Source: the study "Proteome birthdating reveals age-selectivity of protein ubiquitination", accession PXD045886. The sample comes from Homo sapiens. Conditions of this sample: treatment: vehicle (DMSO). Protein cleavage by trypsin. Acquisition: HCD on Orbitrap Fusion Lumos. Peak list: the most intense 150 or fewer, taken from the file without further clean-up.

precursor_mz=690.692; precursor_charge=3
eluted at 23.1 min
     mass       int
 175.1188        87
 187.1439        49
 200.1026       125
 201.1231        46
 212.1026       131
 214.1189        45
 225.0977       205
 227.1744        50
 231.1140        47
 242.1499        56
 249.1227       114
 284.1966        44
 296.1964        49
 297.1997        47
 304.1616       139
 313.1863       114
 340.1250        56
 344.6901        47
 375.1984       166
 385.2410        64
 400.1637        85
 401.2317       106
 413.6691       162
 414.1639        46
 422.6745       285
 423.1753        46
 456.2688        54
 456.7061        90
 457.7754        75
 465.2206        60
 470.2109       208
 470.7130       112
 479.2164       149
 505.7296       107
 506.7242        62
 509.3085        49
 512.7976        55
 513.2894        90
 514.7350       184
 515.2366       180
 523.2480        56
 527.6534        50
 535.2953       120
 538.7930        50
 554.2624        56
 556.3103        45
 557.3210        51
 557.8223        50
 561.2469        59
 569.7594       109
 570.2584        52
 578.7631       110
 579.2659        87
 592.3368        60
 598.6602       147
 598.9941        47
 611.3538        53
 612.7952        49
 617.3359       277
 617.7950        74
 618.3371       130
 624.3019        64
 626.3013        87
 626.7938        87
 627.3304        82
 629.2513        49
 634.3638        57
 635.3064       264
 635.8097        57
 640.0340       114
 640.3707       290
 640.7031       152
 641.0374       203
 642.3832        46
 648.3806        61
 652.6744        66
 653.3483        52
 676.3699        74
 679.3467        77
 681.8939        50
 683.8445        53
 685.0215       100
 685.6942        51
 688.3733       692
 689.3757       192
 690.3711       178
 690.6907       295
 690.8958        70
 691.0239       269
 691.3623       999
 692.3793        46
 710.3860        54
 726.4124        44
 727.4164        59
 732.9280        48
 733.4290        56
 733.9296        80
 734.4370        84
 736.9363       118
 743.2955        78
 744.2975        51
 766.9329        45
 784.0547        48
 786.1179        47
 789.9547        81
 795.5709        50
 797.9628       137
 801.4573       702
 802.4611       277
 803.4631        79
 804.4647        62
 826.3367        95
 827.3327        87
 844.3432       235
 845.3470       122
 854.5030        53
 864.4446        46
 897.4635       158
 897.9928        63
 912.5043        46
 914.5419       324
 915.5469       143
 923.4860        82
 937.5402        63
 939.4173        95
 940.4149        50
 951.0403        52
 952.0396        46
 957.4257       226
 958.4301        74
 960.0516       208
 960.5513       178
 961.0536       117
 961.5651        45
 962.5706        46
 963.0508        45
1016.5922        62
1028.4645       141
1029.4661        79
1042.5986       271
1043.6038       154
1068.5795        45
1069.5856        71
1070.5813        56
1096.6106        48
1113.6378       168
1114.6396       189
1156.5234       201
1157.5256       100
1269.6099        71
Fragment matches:
ion	m/z
y(1)	175.1188
internal AQ	200.1026
b(2)	225.0977
internal LL	227.1744
internal QL	242.1499
y(2)	304.1616
internal LAQ	313.1863
b(3)	340.1250
y(5)++	344.6901
y(3)	375.1984
y(6)++	401.2317
b(8)-H2O++	413.6691
b(8)-NH3++	414.1639
b(8)++	422.6745
b(8)++ 13C	423.1753
y(7)++	457.7754
b(9)-H2O++	470.2109
b(9)-H2O++ 13C	470.7130
b(9)++	479.2164
b(10)-H2O++	505.7296
y(8)-H2O++	512.7976
y(8)-NH3++	513.2894
b(10)++	514.7350
b(10)++ 13C	515.2366
y(9)++	557.3210
y(9)++ 13C	557.8223
b(11)-H2O++	569.7594
b(11)-H2O++ 13C	570.2584
b(11)++	578.7631
b(11)++ 13C	579.2659
y(4)	617.3359
y(4) 13C	618.3371
b(12)-H2O++	626.3013
b(12)-NH3++	626.7938
b(6)	629.2513
b(12)++	635.3064
b(12)++ 13C	635.8097
precursor-NH3+++	685.0215
y(5)	688.3733
y(5) 13C	689.3757
precursor+++	690.6907
precursor+++ 13C	691.0239
b(7)	743.2955
b(7) 13C	744.2975
y(6)	801.4573
y(6) 13C	802.4611
y(6) 13C2	803.4631
y(6) 13C3	804.4647
b(8)-H2O	826.3367
b(8)-H2O 13C	827.3327
b(8)	844.3432
b(8) 13C	845.3470
y(7)	914.5419
y(7) 13C	915.5469
y(16)++	923.4860
b(9)-H2O	939.4173
b(9)-H2O 13C	940.4149
b(9)	957.4257
b(9) 13C	958.4301
b(10)	1028.4645
b(10) 13C	1029.4661
y(8)	1042.5986
y(8) 13C	1043.6038
y(9)-NH3	1096.6106
y(9)	1113.6378
y(9) 13C	1114.6396
b(11)	1156.5234
b(11) 13C	1157.5256
b(12)	1269.6099
Potential peptides: {"SHDTTSNTLAQLLAK(gg)AER": "confident, 99%"}
Modifications: a diglycine remnant of ubiquitin on K15 | Elemental formula: C85H144N28O32 | Cleavages seen: 14 of 17 | Source protein: Caveolae-associated protein 3 (CAVIN3, Q969G5) | Position in protein: 70-87 | Protein's organism: Homo sapiens | Precursor neutral mass: 2069.054 Da | Order taken from the database: S1-H2, T4-S6